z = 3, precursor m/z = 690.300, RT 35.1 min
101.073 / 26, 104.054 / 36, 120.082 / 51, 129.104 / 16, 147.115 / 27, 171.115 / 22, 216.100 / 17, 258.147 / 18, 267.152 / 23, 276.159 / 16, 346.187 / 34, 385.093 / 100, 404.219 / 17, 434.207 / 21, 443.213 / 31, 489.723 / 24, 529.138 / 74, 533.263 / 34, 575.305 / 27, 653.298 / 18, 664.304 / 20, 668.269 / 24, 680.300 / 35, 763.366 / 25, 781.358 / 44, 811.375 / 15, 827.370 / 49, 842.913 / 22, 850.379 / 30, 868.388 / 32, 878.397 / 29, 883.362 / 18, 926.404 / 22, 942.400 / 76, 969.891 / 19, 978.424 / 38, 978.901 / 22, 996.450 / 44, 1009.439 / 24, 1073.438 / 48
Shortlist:
1. IGETHDGASQMDFM(+15.99)EQEK (fairly high, 90%)
2. IGETHDGASQM(+15.99)DFMEQEK (very low, 10%)
The site of the modification is ambiguous.
Matched intensity: 61%
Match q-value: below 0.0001
Order not shown by the fragments: I1-G2, E3-D6, G7-A8
Assignments (first sequence): imm. Q = 101.073, imm. M = 104.054, imm. F = 120.082, y1-H2O+ = 129.104, y1+ = 147.115, b2+ = 171.115, int. SQ = 216.100, y2-H2O+ = 258.147, y2+ = 276.159, y3+ = 404.219, b10-H2O++ = 489.723, y4+ = 533.263, b6+ = 653.298, y5+ = 680.300, y6-CH4SO+ = 763.366, b8+ = 781.358, y6+ = 827.370, b9-H2O+ = 850.379, b9+ = 868.388, y7-CH4SO+ = 878.397, y7+ = 942.400, y17-NH3++ = 969.891, b10+ = 996.450, y8-CH4SO+ = 1009.439, y8+ = 1073.438

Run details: Sample conditions: material: bacterial cells; medium: meat simulation medium; time: exponential growth phase. Digested with trypsin. MS2 spectra: HCD, acquired on Q Exactive HF-X.